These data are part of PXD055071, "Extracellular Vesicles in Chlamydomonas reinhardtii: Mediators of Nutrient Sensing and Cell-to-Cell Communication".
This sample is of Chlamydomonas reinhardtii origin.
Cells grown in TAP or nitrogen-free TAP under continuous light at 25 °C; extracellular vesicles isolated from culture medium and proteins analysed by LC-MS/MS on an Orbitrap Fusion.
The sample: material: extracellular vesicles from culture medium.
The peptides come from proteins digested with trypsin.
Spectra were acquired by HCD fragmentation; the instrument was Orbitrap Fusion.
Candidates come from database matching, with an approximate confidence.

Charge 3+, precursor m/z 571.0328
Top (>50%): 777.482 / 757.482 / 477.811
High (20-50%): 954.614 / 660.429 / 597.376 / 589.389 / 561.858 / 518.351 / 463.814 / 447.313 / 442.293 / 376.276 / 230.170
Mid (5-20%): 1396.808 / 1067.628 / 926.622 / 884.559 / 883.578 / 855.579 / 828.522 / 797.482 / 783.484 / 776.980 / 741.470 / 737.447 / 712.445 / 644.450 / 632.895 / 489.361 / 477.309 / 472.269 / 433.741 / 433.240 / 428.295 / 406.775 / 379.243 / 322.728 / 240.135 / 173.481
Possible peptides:
* (tmt)-GK(tmt)PAAAPAAAAK(tmt)	0.99
Mods: a TMT 6/10/11-plex tag on the N-terminus, a TMT 6/10/11-plex tag on K2 and a TMT 6/10/11-plex tag on K12
Formula: C69[13C]12H138N17[15N]3O19
Calculated monoisotopic mass: 1710.0761 Da
Precursor mass error: +0.3 ppm
Share of listed intensity explained: 68%
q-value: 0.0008
Source protein: RRM domain-containing protein (CHLRE_06g275100v5, A0A2K3DNK6)
Location: 120-131
Taxon: Chlamydomonas reinhardtii
Peaks accounted for: {"230.170": "tag ion", "240.135": "int(PAA)", "322.728": "b2++", "376.276": "y1", "379.243": "y6++", "406.775": "b4++", "442.293": "b5++", "447.313": "y2", "477.811": "b6++", "518.351": "y3", "561.858": "b8++", "589.389": "y4", "597.376": "b9++", "632.895": "b10++", "644.450": "b2", "660.429": "y5", "757.482": "y6", "828.522": "y7", "855.579": "a5", "883.578": "b5", "926.622": "a6", "954.614": "b6"}